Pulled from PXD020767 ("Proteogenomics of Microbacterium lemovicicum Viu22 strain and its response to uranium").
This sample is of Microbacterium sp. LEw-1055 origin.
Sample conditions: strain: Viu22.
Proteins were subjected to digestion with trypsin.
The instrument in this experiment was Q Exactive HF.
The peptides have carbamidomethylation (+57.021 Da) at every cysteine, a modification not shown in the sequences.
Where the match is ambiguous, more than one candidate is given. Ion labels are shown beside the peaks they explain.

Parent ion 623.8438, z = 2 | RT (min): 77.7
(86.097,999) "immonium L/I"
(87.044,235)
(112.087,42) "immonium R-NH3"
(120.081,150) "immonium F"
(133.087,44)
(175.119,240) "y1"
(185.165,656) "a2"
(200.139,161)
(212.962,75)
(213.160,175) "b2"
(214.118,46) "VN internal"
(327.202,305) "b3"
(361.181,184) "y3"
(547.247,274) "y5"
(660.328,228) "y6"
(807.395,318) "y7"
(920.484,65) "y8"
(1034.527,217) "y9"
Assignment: IVNLFLGEGER
Confidence: confident
Calculated monoisotopic mass: 1245.6717 Da
Error: +1.1 ppm
Intensity explained: 88%
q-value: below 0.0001
Observed mass: 1245.673 Da
Residues the ladder does not order: I1-V2, G7-E8, G9-E10